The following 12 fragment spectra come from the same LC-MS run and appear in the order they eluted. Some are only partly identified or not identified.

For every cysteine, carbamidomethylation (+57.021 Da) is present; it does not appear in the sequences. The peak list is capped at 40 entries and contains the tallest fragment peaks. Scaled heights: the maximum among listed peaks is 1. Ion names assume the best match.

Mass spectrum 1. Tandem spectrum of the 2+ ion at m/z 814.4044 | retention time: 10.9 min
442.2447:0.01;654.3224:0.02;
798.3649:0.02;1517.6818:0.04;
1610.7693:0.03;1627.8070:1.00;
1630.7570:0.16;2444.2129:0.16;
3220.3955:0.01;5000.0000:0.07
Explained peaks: 442.2447 b4+ | 654.3224 b6+ | 1627.8070 parent+
Best candidate: AVRDPDLDEQEGKR
Confidence: low

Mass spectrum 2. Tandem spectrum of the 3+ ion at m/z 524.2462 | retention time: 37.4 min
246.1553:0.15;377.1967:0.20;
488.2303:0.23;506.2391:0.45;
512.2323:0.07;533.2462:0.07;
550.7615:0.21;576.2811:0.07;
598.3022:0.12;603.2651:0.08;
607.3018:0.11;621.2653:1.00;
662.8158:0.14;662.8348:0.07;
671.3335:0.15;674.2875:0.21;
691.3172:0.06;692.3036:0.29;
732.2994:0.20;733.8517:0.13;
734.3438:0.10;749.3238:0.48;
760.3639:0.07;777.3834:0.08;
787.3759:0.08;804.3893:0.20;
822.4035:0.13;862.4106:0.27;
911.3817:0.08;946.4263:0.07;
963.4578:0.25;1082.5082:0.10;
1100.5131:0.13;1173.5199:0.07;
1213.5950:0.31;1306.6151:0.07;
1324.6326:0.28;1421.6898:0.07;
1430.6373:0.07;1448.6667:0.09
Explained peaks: 246.1553 y2+ | 377.1967 y3+ | 488.2303 y4-H2O+ | 506.2391 y4+ | 533.2462 b9++ | 550.7615 y9++ | 598.3022 y10-H2O++ | 607.3018 y10++ | 621.2653 y5+ | 662.8158 y11-NH3++ | 671.3335 y11++ | 691.3172 b6-H2O+ | 692.3036 b6-NH3+ | 732.2994 y6-NH3+ | 749.3238 y6+ | 804.3893 b7-H2O+ | 822.4035 b7+ | 862.4106 y7+ | 946.4263 y8-NH3+ | 963.4578 y8+ | 1082.5082 y9-H2O+ | 1100.5131 y9+ | 1213.5950 y10+ | 1324.6326 y11-NH3+
Best candidate: DNQIHTLQDEMAR
Confidence: very high
Theoretical neutral mass: 1569.7206 Da
Mass error: -2.4 ppm

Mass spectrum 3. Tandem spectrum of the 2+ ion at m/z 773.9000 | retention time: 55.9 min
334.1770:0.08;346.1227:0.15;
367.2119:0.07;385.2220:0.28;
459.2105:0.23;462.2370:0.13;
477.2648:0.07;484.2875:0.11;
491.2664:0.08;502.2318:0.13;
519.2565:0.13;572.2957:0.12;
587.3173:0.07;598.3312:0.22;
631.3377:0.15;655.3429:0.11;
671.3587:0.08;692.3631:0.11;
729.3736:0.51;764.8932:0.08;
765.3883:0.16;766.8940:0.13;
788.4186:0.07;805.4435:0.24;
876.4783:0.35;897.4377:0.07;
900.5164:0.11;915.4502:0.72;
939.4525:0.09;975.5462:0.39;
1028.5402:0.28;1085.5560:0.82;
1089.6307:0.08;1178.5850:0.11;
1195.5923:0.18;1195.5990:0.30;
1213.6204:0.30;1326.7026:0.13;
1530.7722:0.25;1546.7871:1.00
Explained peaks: 334.1770 b3+ | 367.2119 y3-H2O+ | 385.2220 y3+ | 462.2370 b4+ | 484.2875 y4+ | 491.2664 a5+ | 502.2318 b5-NH3+ | 519.2565 b5+ | 598.3312 y5+ | 655.3429 y11-NH3++ | 692.3631 y12++ | 729.3736 y6+ | 764.8932 parent-H2O++ | 765.3883 parent-NH3++ | 897.4377 y7-H2O+ | 915.4502 y7+ | 1028.5402 y8+ | 1085.5560 y9+ | 1195.5990 y10-H2O+ | 1213.6204 y10+ | 1326.7026 y11+ | 1546.7871 parent+
Best candidate: YGIQGLWMNVHTK
Confidence: very high
Theoretical neutral mass: 1545.7762 Da
Mass error: +6.0 ppm

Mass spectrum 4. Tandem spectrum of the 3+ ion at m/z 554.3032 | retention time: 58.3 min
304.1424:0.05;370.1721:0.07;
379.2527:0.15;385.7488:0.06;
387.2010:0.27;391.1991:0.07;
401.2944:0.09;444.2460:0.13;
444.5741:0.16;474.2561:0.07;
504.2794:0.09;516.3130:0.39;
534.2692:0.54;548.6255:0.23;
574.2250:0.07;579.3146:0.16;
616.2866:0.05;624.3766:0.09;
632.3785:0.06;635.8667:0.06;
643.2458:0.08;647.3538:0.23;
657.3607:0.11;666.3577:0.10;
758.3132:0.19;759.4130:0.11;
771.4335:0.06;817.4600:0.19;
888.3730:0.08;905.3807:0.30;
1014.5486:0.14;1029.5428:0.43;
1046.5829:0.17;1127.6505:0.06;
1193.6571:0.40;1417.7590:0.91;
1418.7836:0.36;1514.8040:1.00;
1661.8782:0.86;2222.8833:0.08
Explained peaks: 370.1721 y3-NH3+ | 387.2010 y3+ | 391.1991 b3+ | 504.2794 b4+ | 534.2692 y4+ | 579.3146 y10++ | 632.3785 b5+ | 635.8667 y11++ | 647.3538 y5+ | 817.4600 y7+ | 1029.5428 y9+ | 1127.6505 b10+
Best candidate: DKFLKPDGLIFPDR
Confidence: high
Theoretical neutral mass: 1659.8984 Da
Mass error: -6.4 ppm

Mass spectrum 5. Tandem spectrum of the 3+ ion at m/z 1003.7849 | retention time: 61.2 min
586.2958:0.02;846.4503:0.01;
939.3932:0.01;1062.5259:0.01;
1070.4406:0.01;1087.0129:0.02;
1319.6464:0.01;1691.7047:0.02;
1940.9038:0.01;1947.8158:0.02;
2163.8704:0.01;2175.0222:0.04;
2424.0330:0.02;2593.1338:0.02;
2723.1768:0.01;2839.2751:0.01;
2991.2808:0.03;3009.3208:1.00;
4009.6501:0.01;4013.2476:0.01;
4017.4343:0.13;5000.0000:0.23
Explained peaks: 586.2958 y5+ | 846.4503 y7+ | 1062.5259 y9+ | 1319.6464 y11+ | 1940.9038 y16+ | 1947.8158 b17+ | 2163.8704 b19+ | 2175.0222 y18+ | 2424.0330 b21+ | 2593.1338 y22+ | 3009.3208 parent+
Best candidate: GDIMGCSNPHPHCQVWATDFLPNEAR
Confidence: high
Theoretical neutral mass: 3008.3116 Da
Mass error: +7.1 ppm

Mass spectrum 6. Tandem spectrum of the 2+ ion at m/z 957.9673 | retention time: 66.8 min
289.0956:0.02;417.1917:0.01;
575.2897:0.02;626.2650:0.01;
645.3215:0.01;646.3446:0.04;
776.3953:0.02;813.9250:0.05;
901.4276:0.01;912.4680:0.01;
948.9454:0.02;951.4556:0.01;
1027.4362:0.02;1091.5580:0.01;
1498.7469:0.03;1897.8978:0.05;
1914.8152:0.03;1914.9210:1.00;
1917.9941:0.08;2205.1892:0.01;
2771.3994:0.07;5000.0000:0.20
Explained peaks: 289.0956 b2+ | 417.1917 b3+ | 776.3953 y6+ | 813.9250 y13++ | 1091.5580 y9+ | 1498.7469 y12+ | 1914.9210 parent+
Best candidate: CQKPYFMAIEPEFVR
Confidence: high
Theoretical neutral mass: 1913.9168 Da
Mass error: +1.7 ppm

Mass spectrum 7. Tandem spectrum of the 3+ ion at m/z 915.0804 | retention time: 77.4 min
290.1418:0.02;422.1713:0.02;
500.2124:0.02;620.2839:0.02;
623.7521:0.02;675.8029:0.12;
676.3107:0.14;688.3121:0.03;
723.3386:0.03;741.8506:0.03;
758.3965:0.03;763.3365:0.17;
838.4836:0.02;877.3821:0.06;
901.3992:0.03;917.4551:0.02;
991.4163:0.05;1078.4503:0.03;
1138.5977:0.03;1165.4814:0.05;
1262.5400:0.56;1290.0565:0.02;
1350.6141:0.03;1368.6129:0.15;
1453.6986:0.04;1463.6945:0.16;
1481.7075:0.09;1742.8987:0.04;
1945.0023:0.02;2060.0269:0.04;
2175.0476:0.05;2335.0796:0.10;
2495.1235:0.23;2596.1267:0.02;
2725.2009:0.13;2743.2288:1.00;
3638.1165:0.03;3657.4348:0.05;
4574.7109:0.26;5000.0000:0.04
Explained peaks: 290.1418 y2+ | 675.8029 b11-H2O++ | 676.3107 b11-H2O++ M+1 | 688.3121 y12++ | 763.3365 y6+ | 877.3821 y7+ | 991.4163 y8+ | 1078.4503 y9+ | 1165.4814 y10+ | 1262.5400 y11+ | 1290.0565 y22-NH3++ | 1350.6141 b11-H2O+ | 1368.6129 b11+ | 1453.6986 a12+ | 1463.6945 b12-H2O+ | 1481.7075 b12+ | 2596.1267 y22+ | 2743.2288 parent+
Best candidate: FYDFLDHDTITIPSSNNPNFDDR
Confidence: high
Theoretical neutral mass: 2742.2198 Da
Mass error: -0.2 ppm
Likely co-fragmented peptide: FTCCDDMANLTYLNDASVLHNLR (3+), giving 838.4836 y7+ | 1138.5977 y10+ | 2060.0269 y18+ | 2175.0476 y19+ | 2335.0796 y20+

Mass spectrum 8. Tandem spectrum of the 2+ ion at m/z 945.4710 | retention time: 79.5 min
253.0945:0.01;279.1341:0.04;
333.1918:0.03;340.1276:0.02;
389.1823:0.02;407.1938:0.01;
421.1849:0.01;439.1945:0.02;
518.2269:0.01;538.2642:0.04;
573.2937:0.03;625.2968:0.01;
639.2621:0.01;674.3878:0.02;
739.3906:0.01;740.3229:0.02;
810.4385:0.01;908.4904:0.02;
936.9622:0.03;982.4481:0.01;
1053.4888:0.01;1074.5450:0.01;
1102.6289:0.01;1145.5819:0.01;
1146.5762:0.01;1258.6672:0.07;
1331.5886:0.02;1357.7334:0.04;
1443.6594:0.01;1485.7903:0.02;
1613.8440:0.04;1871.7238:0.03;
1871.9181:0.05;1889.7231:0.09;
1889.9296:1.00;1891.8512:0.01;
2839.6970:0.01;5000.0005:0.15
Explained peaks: 253.0945 b2+ | 333.1918 y2+ | 340.1276 b3+ | 421.1849 b4-H2O+ | 439.1945 b4+ | 538.2642 b5+ | 625.2968 b6+ | 674.3878 y5+ | 740.3229 b7+ | 908.4904 y7+ | 936.9622 parent-NH3++ | 982.4481 b9+ | 1053.4888 b10+ | 1331.5886 b12+ | 1889.9296 parent+
Best candidate: HDSVVSDEIAYDLLWK
Confidence: high
Theoretical neutral mass: 1888.9207 Da
Mass error: +3.6 ppm

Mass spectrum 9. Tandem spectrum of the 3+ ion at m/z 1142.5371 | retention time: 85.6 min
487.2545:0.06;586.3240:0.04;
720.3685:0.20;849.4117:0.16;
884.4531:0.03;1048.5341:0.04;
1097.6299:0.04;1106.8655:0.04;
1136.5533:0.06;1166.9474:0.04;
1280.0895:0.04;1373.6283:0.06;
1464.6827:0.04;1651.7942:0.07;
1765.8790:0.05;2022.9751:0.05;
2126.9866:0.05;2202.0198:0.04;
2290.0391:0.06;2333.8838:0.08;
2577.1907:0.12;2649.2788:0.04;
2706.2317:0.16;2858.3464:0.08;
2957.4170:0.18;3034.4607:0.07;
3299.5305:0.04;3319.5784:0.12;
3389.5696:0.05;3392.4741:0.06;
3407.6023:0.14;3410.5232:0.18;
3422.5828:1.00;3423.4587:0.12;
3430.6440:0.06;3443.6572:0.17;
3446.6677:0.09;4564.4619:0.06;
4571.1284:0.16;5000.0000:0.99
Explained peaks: 720.3685 y6+ | 849.4117 y7+ | 1136.5533 y10+ | 1280.0895 b23-H2O++ | 1464.6827 b13-H2O+ | 1765.8790 b16+ | 2126.9866 b19+ | 2290.0391 b20+ | 2577.1907 b23+ | 2706.2317 b24+
Best candidate: IDNPHDFQDLTSVVAISNCYSTVEPYIDGR
Confidence: low

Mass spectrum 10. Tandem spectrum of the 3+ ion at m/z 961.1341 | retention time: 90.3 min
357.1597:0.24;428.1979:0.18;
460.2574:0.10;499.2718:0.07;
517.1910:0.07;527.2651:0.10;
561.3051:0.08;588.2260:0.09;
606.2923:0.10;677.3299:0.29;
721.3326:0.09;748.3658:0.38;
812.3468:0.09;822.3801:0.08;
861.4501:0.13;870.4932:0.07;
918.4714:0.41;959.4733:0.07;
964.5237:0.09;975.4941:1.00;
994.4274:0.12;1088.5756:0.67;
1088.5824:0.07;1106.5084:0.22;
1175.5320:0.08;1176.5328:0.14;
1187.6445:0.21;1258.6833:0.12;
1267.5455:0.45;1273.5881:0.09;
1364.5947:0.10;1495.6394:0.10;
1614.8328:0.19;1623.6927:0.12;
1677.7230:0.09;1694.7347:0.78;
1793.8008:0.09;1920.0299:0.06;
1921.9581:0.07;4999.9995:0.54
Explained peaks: 357.1597 int PMQ | 428.1979 int PMQA | 517.1910 int CPMQ | 527.2651 int PMQAV | 606.2923 y5+ | 677.3299 y6+ | 748.3658 y7+ | 861.4501 y8+ | 918.4714 y9+ | 975.4941 y10+ | 1088.5756 y11+ | 1187.6445 y12+ | 1258.6833 y13+ | 1614.8328 y16+
Best candidate: LFAKTCTGDLCPMQAVIGGIAAQEAMK
Confidence: low
Close rivals: LFAKTCTGDLCPMQAVLGGIAAQEAMK (low)
Leucine and isoleucine cannot be told apart here.

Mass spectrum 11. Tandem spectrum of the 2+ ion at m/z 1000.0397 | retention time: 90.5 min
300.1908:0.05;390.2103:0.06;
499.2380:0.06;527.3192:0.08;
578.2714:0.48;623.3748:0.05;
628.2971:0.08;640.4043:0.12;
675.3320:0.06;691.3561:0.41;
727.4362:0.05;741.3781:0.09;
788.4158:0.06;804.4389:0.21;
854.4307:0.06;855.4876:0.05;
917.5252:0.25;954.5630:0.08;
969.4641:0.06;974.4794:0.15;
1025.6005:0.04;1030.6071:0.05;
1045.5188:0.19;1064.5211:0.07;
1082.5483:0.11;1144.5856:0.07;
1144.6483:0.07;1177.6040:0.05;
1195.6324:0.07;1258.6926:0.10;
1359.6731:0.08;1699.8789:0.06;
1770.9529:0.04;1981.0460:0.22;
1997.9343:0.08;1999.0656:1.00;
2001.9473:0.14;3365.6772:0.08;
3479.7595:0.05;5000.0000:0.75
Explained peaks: 300.1908 b3+ | 527.3192 b5+ | 623.3748 b6-NH3+ | 640.4043 b6+ | 675.3320 y6+ | 727.4362 b7+ | 788.4158 y7+ | 855.4876 b8+ | 954.5630 b9+ | 974.4794 y9+ | 1025.6005 b10+ | 1045.5188 y10+ | 1144.5856 y11+ | 1359.6731 y13+ | 1699.8789 y16+ | 1999.0656 parent+
Best candidate: SLVLNLSQVAGELEQVGDK
Confidence: very high
Theoretical neutral mass: 1998.0633 Da
Mass error: +0.8 ppm
Likely co-fragmented peptide: IDGVDQLNNILIIGMTNR (2+), giving 390.2103 y3+ | 578.2714 y5+ | 628.2971 b6+ | 691.3561 y6+ | 741.3781 b7+ | 804.4389 y7+ | 917.5252 y8+ | 969.4641 b9+ | 1030.6071 y9+ | 1082.5483 b10+ | 1144.6483 y10+ | 1195.6324 b11+ | 1258.6926 y11+ | 1770.9529 y16+

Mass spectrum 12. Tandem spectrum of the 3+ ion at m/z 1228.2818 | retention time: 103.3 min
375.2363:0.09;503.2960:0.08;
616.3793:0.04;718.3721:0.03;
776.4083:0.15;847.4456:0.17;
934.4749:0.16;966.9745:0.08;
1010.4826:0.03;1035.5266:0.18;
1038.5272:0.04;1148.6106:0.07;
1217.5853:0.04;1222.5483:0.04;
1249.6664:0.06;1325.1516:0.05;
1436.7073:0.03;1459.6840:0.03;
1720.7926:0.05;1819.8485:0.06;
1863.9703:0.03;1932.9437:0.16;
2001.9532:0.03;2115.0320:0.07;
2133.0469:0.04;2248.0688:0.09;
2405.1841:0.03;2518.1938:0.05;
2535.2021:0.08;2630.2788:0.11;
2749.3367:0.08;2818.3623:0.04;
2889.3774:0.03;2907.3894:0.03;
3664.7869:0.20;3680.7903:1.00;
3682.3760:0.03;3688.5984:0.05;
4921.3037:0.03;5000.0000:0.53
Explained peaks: 375.2363 y3+ | 966.9745 b18++ | 1010.4826 b19++ | 1217.5853 b22++ | 1720.7926 b16+ | 1819.8485 b17+ | 1863.9703 y16+ | 1932.9437 b18+ | 2001.9532 b19-H2O+ | 2115.0320 b20-H2O+ | 2133.0469 b20+ | 2248.0688 b21+ | 2518.1938 b23-NH3+ | 2535.2021 b23+ | 2630.2788 b24-H2O+ | 2749.3367 b25+ | 2818.3623 b26-H2O+ | 2889.3774 b27-H2O+ | 2907.3894 b27+
Best candidate: DAHYGLQDLSSTGLFDVISLDWTITSACIKSLR
Confidence: high
Theoretical neutral mass: 3681.8349 Da
Mass error: -3.1 ppm

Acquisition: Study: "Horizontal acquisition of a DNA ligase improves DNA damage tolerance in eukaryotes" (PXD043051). The sample was taken from Adineta vaga. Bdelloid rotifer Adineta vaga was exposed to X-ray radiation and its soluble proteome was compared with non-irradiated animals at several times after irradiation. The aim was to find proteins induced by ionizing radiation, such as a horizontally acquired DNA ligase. The sample: material: whole animal soluble protein extract. The proteins underwent trypsin digestion. Tandem mass spectra were obtained on timsTOF Pro.